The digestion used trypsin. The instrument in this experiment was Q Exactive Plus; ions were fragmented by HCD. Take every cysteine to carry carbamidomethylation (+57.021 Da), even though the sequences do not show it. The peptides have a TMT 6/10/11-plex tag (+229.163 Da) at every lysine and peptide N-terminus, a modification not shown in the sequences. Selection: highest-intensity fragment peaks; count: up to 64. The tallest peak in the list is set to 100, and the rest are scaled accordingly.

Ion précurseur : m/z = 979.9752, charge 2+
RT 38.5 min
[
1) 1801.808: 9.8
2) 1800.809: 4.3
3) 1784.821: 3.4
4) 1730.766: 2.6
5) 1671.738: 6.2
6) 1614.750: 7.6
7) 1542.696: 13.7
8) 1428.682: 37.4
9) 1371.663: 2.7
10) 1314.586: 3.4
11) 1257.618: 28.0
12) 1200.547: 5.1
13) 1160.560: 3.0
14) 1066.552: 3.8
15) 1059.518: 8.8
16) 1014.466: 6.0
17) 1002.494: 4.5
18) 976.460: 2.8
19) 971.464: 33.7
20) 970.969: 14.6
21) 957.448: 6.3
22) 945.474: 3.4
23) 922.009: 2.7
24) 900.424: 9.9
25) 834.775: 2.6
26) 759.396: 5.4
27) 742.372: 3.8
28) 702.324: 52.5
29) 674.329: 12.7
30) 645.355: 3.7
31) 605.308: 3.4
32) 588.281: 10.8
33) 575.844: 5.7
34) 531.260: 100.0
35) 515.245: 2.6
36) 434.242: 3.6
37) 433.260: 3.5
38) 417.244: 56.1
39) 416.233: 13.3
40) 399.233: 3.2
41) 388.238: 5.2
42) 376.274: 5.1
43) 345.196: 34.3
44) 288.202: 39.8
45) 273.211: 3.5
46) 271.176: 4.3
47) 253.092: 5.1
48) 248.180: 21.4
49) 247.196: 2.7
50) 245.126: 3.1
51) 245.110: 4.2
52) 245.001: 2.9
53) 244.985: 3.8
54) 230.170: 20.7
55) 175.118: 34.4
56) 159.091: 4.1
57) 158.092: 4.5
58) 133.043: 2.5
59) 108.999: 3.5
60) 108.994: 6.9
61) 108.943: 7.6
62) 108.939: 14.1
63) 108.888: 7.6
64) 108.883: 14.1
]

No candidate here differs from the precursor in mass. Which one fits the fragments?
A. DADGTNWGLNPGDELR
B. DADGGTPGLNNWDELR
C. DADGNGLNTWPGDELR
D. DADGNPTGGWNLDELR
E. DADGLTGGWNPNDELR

The answer is DADGNPTGGWNLDELR, option D.

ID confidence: 0.99
Annotated peaks:
y1	175.118
y2	288.202
y3	417.244
y5	645.355
y6	759.396
y7	945.474
y8	1002.494
y9	1059.518
y10	1160.560
y11	1257.618
y12	1371.663
y13	1428.682
y15	1614.750
b1	345.196
b2	416.233
b3	531.260
b4	588.281
b5	702.324
b7	900.424
b8	957.448
b9	1014.466
b10	1200.547
b11	1314.586
b13	1542.696
b14	1671.738
b15	1784.821
y1-NH3	158.092
y2-NH3	271.176
y3-H2O	399.233
y4-NH3	515.245
y6-NH3	742.372
a2	388.238
a5	674.329
prec-H2O^2	970.969
prec-NH3^2	971.464
imm W	159.091
tag ion	230.170